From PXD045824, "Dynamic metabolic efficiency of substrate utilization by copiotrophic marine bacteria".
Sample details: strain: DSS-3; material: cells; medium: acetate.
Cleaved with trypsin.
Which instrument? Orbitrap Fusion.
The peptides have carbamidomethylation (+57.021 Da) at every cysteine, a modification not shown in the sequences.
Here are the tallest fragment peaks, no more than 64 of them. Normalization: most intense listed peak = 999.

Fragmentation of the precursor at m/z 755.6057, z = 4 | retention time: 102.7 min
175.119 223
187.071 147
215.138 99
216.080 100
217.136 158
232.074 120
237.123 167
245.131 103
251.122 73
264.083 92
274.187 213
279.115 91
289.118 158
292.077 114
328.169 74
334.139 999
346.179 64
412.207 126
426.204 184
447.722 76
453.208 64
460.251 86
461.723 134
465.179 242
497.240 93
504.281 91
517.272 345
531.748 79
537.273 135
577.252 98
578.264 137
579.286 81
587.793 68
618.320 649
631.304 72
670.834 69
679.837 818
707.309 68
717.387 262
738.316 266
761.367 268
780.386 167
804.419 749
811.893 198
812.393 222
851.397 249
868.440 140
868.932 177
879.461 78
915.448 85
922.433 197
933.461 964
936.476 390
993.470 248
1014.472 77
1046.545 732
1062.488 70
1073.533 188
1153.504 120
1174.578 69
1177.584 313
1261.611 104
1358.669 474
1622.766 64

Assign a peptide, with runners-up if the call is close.
AEQHSANLAACMITYPSTHGVFEETVR (confidence 99%)

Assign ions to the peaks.
* 175.119 = y1
* 215.138 = int(IT)
* 217.136 = int(MI-CO)
* 232.074 = int(AC)
* 245.131 = int(MI)
* 264.083 = int(CM-CO)
* 274.187 = y2
* 292.077 = int(CM)
* 328.169 = int(MIT-H2O)
* 346.179 = int(MIT)
* 426.204 = b8++
* 453.208 = b9-NH3++
* 461.723 = b9++
* 497.240 = b10++
* 504.281 = y4
* 537.273 = y9++
* 577.252 = b11++
* 579.286 = y15+++
* 587.793 = y10++
* 631.304 = y11++
* 670.834 = y12-H2O++
* 679.837 = y12++
* 738.316 = b7
* 761.367 = y13++
* 780.386 = y6
* 811.893 = y14++
* 812.393 = y14++ M+1
* 851.397 = b8
* 868.440 = y15++
* 879.461 = y7
* 922.433 = b9
* 936.476 = y8
* 993.470 = b10
* 1073.533 = y9
* 1153.504 = b11
* 1174.578 = y10
* 1261.611 = y11
* 1358.669 = y12
* 1622.766 = y14

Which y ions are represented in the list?
y1, y2, y4, y6, y7, y8, y9, y10, y11, y12, y13, y14 and y15.

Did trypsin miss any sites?
Zero.

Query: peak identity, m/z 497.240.
The annotation at m/z 497.240 is b10++, which stands for the first 10 residues (AEQHSANLAA), charge 2+.

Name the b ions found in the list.
b7, b8, b9, b10 and b11.